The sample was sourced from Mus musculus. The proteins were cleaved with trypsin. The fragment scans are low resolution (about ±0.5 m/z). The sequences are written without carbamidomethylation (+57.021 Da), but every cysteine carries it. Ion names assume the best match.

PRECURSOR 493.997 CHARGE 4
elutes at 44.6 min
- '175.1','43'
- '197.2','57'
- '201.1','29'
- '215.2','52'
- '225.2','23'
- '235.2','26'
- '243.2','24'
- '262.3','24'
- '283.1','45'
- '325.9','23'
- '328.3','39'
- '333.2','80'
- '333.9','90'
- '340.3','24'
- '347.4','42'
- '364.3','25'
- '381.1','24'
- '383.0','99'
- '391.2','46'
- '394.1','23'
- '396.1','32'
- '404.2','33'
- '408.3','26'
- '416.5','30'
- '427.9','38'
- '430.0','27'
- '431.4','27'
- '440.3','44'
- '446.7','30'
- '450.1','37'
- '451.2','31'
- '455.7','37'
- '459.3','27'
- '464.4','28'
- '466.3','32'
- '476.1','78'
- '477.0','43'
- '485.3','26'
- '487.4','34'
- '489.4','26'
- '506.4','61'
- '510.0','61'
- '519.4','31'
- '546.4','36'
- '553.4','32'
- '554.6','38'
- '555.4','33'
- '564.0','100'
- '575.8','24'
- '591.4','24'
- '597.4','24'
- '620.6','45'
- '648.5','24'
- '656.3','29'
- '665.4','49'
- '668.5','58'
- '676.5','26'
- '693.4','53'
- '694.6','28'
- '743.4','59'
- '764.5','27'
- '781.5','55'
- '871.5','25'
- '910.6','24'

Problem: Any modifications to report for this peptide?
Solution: The answer is no.

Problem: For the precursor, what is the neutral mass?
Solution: With 1.00728 as the proton mass, (m/z − 1.00728) × 4 = 1971.959 Da.

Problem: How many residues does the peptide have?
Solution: Its length is 17 residues.

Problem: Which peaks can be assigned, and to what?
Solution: {"y2": 262.3, "y3": 333.2, "y9+++": 340.3, "b6++": 347.4, "y4": 404.2, "b4": 489.4, "y9++": 510.0, "y5": 519.4, "b5": 546.4, "y15+++": 564.0, "y10++": 591.4, "y6": 656.3, "b6": 693.4, "b6 isotope": 694.6, "y7": 743.4, "a7": 764.5, "y8": 871.5}

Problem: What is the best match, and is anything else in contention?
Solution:
1. KRGFGFVYFQSHDAADK [99%]

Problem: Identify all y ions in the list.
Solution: y2, y3, y4, y5, y6, y7, y8, y9, y10 and y15.

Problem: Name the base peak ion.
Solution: m/z 564.0 represents y15+++, namely the last 15 residues (GFGFVYFQSHDAADK), charge 3+.

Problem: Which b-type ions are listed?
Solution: b4, b5 and b6.

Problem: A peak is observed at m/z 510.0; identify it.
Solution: The signal at m/z 510.0 corresponds to y9++, namely the last 9 residues (FQSHDAADK), charge 2+.